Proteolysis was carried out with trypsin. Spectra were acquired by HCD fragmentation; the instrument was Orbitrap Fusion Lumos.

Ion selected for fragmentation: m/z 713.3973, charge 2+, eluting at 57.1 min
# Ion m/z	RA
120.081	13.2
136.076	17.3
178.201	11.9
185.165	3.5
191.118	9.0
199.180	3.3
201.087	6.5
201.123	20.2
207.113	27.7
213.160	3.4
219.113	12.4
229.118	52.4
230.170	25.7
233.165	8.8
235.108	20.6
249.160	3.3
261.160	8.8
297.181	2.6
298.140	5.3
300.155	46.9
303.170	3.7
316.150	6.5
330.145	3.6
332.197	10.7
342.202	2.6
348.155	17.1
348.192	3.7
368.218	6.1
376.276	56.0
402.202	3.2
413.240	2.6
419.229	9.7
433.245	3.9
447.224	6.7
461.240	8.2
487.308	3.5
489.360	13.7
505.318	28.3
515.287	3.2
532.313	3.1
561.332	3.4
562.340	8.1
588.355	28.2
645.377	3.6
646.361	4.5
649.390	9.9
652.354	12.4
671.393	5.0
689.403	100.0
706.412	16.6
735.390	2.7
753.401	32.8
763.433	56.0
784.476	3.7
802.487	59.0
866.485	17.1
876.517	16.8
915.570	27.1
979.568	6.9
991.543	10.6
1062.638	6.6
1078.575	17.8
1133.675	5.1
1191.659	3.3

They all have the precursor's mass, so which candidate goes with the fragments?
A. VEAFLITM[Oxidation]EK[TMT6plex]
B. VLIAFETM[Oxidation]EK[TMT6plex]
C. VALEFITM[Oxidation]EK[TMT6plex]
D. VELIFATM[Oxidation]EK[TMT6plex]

A

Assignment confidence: 0.99
Interpreted peaks: imm. F at 120.081; a2 at 201.123; b2 at 229.118; intact tag at 230.170; b3 at 300.155; internal EAF-H2O at 330.145; internal AFL at 332.197; internal EAF at 348.155; y1 at 376.276; a4 at 419.229; b4 at 447.224; internal EAFL at 461.240; y2-H2O at 487.308; y2 at 505.318; y3-CH4SO at 588.355; y3 at 652.354; y4-CH4SO at 689.403; y4-H2O at 735.390; y4 at 753.401; y5-CH4SO at 802.487; y5 at 866.485; y6-CH4SO at 915.570; y6 at 979.568; y7-CH4SO at 1062.638; y8-CH4SO at 1133.675